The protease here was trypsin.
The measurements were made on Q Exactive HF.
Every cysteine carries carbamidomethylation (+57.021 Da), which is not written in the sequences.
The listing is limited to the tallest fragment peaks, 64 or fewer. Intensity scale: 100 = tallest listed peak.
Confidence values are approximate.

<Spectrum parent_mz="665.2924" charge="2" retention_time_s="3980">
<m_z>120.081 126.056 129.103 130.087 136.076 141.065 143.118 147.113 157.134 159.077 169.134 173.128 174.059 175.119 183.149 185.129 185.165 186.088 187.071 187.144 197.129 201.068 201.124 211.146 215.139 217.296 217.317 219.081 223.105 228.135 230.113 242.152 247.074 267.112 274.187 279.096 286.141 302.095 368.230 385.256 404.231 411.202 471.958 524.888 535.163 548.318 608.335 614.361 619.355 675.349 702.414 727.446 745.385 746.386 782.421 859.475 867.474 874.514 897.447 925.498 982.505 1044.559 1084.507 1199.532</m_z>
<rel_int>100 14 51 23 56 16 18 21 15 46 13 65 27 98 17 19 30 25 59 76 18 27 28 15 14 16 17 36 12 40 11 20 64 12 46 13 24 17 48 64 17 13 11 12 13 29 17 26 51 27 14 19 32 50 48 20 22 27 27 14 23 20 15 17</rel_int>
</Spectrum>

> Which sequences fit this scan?
MDADDYAYPIR [0.99]

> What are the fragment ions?
175.119 (y1) | 385.256 (y3) | 247.074 (b2) | 136.076 (Y immonium) | 619.355 (y5) | 782.421 (y6) | 368.230 (y3-NH3) | 219.081 (a2) | 548.318 (y4) | 897.447 (y7)

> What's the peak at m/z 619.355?
The signal at m/z 619.355 corresponds to y5, namely the last 5 residues (AYPIR), charge 1+.

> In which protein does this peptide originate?
Glycosyl transferase (PMI3196, B4F152, Proteus mirabilis), residues 92 to 102.

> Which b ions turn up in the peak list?
b2.

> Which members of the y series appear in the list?
y1, y3, y4, y5, y6 and y7.